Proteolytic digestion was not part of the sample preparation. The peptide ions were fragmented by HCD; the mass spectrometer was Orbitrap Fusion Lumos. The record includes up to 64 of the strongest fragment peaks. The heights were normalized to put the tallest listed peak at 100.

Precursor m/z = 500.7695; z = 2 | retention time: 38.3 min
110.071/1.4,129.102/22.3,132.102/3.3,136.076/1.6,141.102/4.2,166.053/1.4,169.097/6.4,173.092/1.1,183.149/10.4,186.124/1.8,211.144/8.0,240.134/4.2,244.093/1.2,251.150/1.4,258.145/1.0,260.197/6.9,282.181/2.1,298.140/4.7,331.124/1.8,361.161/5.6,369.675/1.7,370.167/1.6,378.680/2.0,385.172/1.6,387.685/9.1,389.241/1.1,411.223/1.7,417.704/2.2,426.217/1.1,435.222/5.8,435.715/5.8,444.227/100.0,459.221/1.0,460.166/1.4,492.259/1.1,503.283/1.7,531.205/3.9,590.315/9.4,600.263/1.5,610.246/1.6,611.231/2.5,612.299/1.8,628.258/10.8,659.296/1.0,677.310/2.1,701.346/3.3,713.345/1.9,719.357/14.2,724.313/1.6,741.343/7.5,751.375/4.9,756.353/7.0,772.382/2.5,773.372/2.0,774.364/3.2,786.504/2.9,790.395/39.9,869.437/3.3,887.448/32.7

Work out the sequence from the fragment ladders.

The precursor, m/z 500.7695 with charge state 2+, has neutral mass 999.524 Da.

From the C-terminus, the y series, with water plus one proton (19.018) as its origin:
y1 132.102: +113.084 = L/I
y2 260.197: +128.095 = K
y3 389.241: +129.044 = E
y4 503.283: +114.042 = N
y5 590.315: +87.032 = S
y6 719.357: +129.042 = E
y7 790.395: +71.038 = A
y8 887.448: +97.053 = P
Interval from the last y ion to the full peptide (MH+): 113.08 = L/I

Start at 1.007 (a proton) and follow the b series from the N-terminus:
b2 211.144: +210.137 = a gap consistent with L/I + P
b3 282.181: +71.037 = A
b4 411.223: +129.042 = E
b6 612.299: +201.076 = a gap consistent with N + S
b7 741.343: +129.044 = E
b8 869.437: +128.094 = K
Delta (MH+ - H2O - last b): 113.08 = L/I

The match is LPAESNEKI (calculated mass 999.524 Da). Caveat: nothing in these steps tells L from I.

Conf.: confident
What each peak is: y1+ (132.10), internal PA-CO (141.10), internal PA (169.10), a2+ (183.15), b2+ (211.14), internal EK-H2O (240.13), internal NE (244.09), internal EK (258.15), y2+ (260.20), b3+ (282.18), internal PAE (298.14), internal ESN (331.12), internal PAES (385.17), y3+ (389.24), b4+ (411.22), b8-H2O++ (426.22), b8++ (435.22), y8-NH3++ (435.72), y8++ (444.23), internal SNEK (459.22), internal ESNE (460.17), precursor-NH3++ (492.26), y4+ (503.28), y5+ (590.32), b6+ (612.30), internal PAESNE (628.26), y6-H2O+ (701.35), a7+ (713.35), y6+ (719.36), b7-NH3+ (724.31), b7+ (741.34), y7-H2O+ (772.38), y7-NH3+ (773.37), y7+ (790.40), b8+ (869.44), y8+ (887.45)